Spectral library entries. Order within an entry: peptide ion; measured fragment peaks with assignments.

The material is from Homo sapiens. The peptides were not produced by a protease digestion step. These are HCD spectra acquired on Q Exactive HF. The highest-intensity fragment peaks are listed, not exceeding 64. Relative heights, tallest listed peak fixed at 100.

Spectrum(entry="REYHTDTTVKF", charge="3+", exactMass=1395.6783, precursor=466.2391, MZ=np.array([101.072,104.072,110.073,115.088,120.082,122.082,129.104,132.103,136.077,146.025,154.087,155.083,166.088,172.098,173.093,173.130,189.089,195.115,197.130,201.089,213.125,214.512,214.524,215.118,217.084,226.157,228.173,235.121,244.167,249.647,263.645,279.645,293.642,294.183,302.107,310.179,312.171,321.164,332.174,337.961,344.167,353.044,371.799,389.811,392.675,399.061,401.681,411.211,429.229,430.191,443.200,449.217,452.205,462.705,471.710,480.716,484.719,484.902,493.724,526.282,586.277,623.336,720.388,986.448]), i=np.array([4,4,23,4,39,4,100,10,5,6,8,4,19,4,4,5,7,4,5,4,25,6,4,19,7,7,4,4,4,4,93,14,6,5,4,13,40,3,4,4,5,17,8,9,5,6,17,4,18,3,16,6,7,4,8,4,32,8,21,6,7,7,7,4]), ion=["","","immonium H","","immonium F","","","","immonium Y","","","","y1","","","","","","y3^2+","","","","","","","","","","","","","","b4^2+","y2","","","","","","","b5^2+","","","","b6-18^2+","","b6^2+","","","","b7-18^2+","b3","b7^2+","","","","","","b8-18^2+","","b4","","","b8-18"])
Match confidence: very high